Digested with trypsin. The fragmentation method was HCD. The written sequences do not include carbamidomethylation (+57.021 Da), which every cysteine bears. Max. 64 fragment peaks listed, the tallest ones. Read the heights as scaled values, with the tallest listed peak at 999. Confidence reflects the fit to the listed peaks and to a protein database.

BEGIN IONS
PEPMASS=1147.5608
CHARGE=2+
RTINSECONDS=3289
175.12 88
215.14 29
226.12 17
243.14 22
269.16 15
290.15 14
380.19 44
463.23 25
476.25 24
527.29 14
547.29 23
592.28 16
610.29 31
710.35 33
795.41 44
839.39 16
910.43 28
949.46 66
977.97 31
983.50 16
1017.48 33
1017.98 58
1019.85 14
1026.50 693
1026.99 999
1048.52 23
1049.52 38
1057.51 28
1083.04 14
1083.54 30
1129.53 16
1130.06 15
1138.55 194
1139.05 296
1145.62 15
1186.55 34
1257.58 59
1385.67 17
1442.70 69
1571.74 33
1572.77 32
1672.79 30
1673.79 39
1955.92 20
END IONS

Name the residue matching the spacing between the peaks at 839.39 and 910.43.
The separation is 71.04, consistent with alanine (A) at residue mass 71.04.

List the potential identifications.
ELPGPQTEGKAEFAEYASVDR (high)

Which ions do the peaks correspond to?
[(175.12, "y1"), (215.14, "a2"), (226.12, "PQ internal"), (243.14, "b2"), (290.15, "y2"), (380.19, "PGPQ internal"), (476.25, "y4"), (547.29, "y5"), (610.29, "PGPQTE internal"), (710.35, "y6"), (839.39, "y7"), (910.43, "y8"), (949.46, "y17^2"), (977.97, "y18^2"), (1017.48, "y19-H2O^2"), (1017.98, "y19-NH3^2"), (1026.50, "y19^2"), (1026.99, "y19^2 iso1"), (1057.51, "y9"), (1083.04, "y20^2"), (1083.54, "y20^2 iso1"), (1138.55, "parent-H2O^2"), (1139.05, "parent-NH3^2"), (1186.55, "y10"), (1257.58, "y11"), (1385.67, "y12"), (1442.70, "y13"), (1571.74, "y14"), (1672.79, "y15"), (1673.79, "y15 iso1")]

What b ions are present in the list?
b2.